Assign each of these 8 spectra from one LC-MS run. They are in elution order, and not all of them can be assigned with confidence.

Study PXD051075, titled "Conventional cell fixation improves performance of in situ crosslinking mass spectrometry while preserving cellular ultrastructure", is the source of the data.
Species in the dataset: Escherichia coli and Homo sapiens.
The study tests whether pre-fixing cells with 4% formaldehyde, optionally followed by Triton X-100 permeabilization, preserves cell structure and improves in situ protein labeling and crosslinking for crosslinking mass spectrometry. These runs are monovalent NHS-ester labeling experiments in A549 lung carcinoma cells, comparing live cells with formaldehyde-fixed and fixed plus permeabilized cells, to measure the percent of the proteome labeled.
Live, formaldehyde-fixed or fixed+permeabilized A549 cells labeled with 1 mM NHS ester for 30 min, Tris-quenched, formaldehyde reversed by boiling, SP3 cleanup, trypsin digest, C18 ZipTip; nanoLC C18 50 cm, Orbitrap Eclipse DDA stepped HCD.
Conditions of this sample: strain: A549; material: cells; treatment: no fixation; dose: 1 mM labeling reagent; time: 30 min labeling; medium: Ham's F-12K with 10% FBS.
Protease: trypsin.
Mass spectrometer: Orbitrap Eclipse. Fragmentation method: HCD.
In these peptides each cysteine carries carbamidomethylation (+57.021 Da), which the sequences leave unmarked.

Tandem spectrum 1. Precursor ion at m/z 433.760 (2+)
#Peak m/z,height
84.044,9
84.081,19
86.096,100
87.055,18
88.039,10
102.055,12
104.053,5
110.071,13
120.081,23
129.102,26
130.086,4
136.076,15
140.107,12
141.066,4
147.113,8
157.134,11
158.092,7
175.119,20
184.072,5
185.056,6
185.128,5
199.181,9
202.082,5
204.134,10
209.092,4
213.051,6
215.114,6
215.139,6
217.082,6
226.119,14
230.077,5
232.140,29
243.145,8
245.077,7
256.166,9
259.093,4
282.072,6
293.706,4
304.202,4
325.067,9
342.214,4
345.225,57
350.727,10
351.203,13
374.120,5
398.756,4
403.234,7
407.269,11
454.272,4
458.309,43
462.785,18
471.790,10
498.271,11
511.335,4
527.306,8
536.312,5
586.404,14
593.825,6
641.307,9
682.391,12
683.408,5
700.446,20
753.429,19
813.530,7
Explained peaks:
147.113	y1
204.134	y2
351.203	y3
498.271	y4
682.391	y5
753.429	y6
185.128	b2
129.102	y1-H2O
130.086	y1-NH3
157.134	a2
403.234	int. AK(+56.03)F
84.081	immonium K-NH3
86.096	immonium L/I
120.081	immonium F
Peptide call: IAK(+56.03)FFGK (confidence 75%)

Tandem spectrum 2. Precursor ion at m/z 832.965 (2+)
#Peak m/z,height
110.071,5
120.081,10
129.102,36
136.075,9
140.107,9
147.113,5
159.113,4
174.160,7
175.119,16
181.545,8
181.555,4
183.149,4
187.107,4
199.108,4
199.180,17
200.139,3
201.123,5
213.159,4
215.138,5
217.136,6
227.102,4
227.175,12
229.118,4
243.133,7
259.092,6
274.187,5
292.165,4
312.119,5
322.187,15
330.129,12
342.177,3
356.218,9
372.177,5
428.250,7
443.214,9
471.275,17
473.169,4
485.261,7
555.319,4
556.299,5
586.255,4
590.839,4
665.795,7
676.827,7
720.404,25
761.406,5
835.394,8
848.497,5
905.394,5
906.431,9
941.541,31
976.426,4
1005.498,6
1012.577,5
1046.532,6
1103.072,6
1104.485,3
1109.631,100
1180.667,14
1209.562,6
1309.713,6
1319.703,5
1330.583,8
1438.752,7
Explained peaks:
175.119	y1
274.187	y2
941.541	y8
471.275	y8^2+
1012.577	y9
1109.631	y10
555.319	y10^2+
1180.667	y11
590.839	y11^2+
1309.713	y12
1438.752	y13
227.175	b2
356.218	b3
485.261	b4
556.299	b5
199.180	a2
201.123	int. EV-CO
215.138	int. IE-CO
229.118	int. EV
243.133	int. IE
259.092	int. EE
312.119	int. EEA-H2O
330.129	int. EEA
372.177	int. IEE
443.214	int. IEEA
Peptide call: IIEEAPAPGIK(+56.03)SEVR (confidence 65%)

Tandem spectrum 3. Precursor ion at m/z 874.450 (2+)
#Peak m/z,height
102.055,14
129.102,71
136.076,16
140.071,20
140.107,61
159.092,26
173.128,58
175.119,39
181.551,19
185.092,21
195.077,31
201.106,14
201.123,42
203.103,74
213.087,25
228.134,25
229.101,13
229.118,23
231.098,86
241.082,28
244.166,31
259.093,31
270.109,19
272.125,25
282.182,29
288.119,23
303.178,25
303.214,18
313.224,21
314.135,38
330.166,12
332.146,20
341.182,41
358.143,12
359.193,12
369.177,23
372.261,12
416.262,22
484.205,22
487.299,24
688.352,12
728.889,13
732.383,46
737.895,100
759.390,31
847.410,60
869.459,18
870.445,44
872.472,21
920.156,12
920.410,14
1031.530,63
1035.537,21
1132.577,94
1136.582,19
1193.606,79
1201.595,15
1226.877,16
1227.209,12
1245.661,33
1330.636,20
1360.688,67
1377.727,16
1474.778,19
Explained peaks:
175.119	y1
303.178	y2
688.352	y5
759.390	y6
872.472	y7
1035.537	y8
1136.582	y9
1193.606	y10
1377.727	y11
1474.778	y12
737.895	y12^2+
728.889	y12-H2O^2+
136.076	immonium Y
159.092	immonium W
Peptide call: WSPK(+56.03)GTYLATFHQR (confidence 90%)

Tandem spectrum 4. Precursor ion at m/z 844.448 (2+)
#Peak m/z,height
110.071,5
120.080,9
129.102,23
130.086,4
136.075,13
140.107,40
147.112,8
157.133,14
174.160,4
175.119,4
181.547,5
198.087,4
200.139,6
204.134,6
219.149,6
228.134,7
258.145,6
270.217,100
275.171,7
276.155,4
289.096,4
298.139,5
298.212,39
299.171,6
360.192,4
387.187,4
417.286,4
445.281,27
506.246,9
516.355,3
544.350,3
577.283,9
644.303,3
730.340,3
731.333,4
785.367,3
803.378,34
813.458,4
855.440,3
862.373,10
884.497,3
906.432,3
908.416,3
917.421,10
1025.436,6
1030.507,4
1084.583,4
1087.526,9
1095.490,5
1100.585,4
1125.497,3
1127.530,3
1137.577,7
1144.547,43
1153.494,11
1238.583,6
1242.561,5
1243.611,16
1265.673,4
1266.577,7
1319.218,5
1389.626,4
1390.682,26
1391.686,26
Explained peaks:
147.112	y1
276.155	y2
506.246	y4
577.283	y5
803.378	y7
917.421	y8
1030.507	y9
1087.526	y10
1144.547	y11
1243.611	y12
1390.682	y13
298.212	b2
445.281	b3
544.350	b4
129.102	y1-H2O
130.086	y1-NH3
258.145	y2-H2O
387.187	y3-H2O
785.367	y7-H2O
1127.530	y11-NH3
157.133	a1
270.217	a2
417.286	a3
516.355	a4
200.139	int. LN-CO
228.134	int. LN
298.139	int. PEA
120.080	immonium F
1391.686	y13 iso1
Peptide call: K(+56.03)IFVGGLNPEATEEK (confidence 90%)

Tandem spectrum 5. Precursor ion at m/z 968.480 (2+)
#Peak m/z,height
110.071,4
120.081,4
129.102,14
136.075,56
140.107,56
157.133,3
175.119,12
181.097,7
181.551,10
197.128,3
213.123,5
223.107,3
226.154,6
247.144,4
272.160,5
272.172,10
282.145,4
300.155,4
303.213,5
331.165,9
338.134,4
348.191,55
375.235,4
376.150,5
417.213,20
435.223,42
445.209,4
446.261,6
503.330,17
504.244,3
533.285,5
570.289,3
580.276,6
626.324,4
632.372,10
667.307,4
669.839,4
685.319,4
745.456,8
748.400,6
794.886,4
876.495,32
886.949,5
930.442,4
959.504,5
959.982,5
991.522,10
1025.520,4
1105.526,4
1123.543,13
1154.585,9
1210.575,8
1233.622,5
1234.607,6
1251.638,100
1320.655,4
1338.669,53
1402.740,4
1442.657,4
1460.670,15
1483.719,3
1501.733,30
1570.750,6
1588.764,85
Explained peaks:
303.213	y2
503.330	y4
632.372	y5
745.456	y6
876.495	y7
991.522	y8
1154.585	y9
1251.638	y10
626.324	y10^2+
1338.669	y11
669.839	y11^2+
1501.733	y12
1588.764	y13
794.886	y13^2+
886.949	y14^2+
348.191	b2
435.223	b3
685.319	b5
129.102	y1-H2O
1233.622	y10-H2O
1234.607	y10-NH3
1320.655	y11-H2O
1483.719	y12-H2O
1570.750	y13-H2O
331.165	b2-NH3
417.213	b3-H2O
580.276	b4-H2O
667.307	b5-H2O
272.160	int. K(+56.03)S
338.134	int. SYS
376.150	int. PYD
136.075	immonium Y
Peptide call: YK(+56.03)SYSPYDMLESIRK (confidence 90%)

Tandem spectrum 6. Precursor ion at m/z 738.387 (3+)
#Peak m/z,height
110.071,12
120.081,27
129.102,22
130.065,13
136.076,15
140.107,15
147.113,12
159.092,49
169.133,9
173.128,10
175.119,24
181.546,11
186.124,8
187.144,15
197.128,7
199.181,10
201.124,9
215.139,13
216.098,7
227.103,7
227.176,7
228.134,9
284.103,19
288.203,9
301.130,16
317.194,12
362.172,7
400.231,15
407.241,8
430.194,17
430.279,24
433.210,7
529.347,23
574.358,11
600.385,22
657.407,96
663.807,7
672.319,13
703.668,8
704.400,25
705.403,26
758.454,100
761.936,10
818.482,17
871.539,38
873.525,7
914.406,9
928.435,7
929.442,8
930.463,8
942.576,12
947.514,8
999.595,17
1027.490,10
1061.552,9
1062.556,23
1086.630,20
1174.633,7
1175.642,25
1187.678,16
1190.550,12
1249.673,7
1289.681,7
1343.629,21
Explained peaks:
175.119	y1
317.194	y3
430.279	y4
529.347	y5
600.385	y6
657.407	y7
758.454	y8
871.539	y9
942.576	y10
999.595	y11
1086.630	y12
1187.678	y13
173.128	int. SI-CO
187.144	int. IT-CO
197.128	int. IT-H2O
201.124	int. SI
215.139	int. IT
216.098	int. SGA
228.134	int. GAV
301.130	int. WN
159.092	immonium W
Peptide call: K(+56.03)EDPWNSITSGALTGAVLAAR (confidence 80%); or (+56.03)-KEDPWNSITSGALTGAVLAAR (confidence 10%)

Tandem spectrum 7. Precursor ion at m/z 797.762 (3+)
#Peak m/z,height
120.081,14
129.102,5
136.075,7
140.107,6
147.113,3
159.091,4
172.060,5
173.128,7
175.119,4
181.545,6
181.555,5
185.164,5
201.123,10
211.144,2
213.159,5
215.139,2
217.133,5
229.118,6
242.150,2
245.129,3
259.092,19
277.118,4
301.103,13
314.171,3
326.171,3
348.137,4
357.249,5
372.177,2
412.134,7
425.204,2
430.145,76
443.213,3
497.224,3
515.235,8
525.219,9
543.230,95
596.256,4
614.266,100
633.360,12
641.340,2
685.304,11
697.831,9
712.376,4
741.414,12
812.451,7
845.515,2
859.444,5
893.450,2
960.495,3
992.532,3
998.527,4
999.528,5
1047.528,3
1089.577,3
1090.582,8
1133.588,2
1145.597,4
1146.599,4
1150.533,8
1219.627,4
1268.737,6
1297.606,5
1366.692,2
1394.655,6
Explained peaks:
147.113	y1
357.249	y3
741.414	y7
812.451	y8
998.527	y9
1145.597	y10
129.102	y1-H2O
314.171	y6-NH3^2+
120.081	immonium F
159.091	immonium W
999.528	y9 iso1
1146.599	y10 iso1
Peptide call: ESKK(+56.03)EDLVFIFWAPESAPLK as its M+1 isotope (confidence 20%); or ESK(+56.03)KEDLVFIFWAPESAPLK as its M+1 isotope (confidence 20%)

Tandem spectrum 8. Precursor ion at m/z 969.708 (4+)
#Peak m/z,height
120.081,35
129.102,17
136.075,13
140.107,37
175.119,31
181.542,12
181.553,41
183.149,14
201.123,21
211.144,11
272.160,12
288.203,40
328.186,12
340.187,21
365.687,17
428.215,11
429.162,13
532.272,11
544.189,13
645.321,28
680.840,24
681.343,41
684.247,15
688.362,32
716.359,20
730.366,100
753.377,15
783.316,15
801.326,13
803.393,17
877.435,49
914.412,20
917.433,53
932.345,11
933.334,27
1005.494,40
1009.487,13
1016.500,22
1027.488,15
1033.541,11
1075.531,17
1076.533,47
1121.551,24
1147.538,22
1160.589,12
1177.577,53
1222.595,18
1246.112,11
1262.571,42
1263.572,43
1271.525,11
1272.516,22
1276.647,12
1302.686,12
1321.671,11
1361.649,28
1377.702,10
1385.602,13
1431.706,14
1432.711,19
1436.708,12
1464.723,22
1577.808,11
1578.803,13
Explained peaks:
175.119	y1
288.203	y2
730.366	y7
365.687	y7^2+
877.435	y8
1005.494	y9
1076.533	y10
1177.577	y11
1276.647	y12
1377.702	y13
1464.723	y14
1577.808	y15
1246.112	y24^2+
201.123	b2
933.334	b8
1272.516	b11
1385.602	b12
680.840	y13-NH3^2+
183.149	int. PI-CO
211.144	int. PI
272.160	int. VTA
340.187	int. EPI
429.162	int. PSED
544.189	int. PSEDD
120.081	immonium F
1578.803	y15 iso1
Peptide call: VTEDEN(+0.98)DEPIEIPSEDDGTVLLSTVTAQFPGACGLR (confidence 65%); or VTEDENDEPIEIPSEDDGTVLLSTVTAQFPGACGLR as its M+1 isotope (confidence 15%)